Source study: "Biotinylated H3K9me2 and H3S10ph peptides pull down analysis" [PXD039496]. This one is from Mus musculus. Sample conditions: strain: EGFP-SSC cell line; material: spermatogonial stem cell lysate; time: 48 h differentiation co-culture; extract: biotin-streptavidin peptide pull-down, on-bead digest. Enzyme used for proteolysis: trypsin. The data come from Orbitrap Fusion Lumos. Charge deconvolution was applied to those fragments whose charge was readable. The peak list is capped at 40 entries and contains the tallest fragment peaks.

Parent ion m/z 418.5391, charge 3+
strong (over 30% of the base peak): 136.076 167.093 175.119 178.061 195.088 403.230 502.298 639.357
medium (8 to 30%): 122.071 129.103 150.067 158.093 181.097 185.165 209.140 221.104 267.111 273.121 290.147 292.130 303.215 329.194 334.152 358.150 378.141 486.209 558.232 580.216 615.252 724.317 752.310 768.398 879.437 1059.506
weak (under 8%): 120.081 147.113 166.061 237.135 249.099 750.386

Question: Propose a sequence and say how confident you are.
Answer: GHYQEHVIDR (confidence 0.99)

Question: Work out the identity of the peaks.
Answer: y1+ at 175.12, y2+ at 290.15, y3+ at 403.23, y4+ at 502.30, y5+ at 639.36, y6+ at 768.40, b2+ at 195.09, b3+ at 358.15, b4+ at 486.21, b5+ at 615.25, b6+ at 752.31, y1-NH3+ at 158.09, y2-NH3+ at 273.12, y6-H2O+ at 750.39, y7-NH3+ at 879.44, a2+ at 167.09, a6+ at 724.32, int(HV-CO) at 209.14, int(HV) at 237.14, int(EH-H2O) at 249.10, int(EH) at 267.11, int(YQ) at 292.13, int(HYQE) at 558.23, Imm-Y at 136.08

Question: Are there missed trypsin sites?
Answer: None present.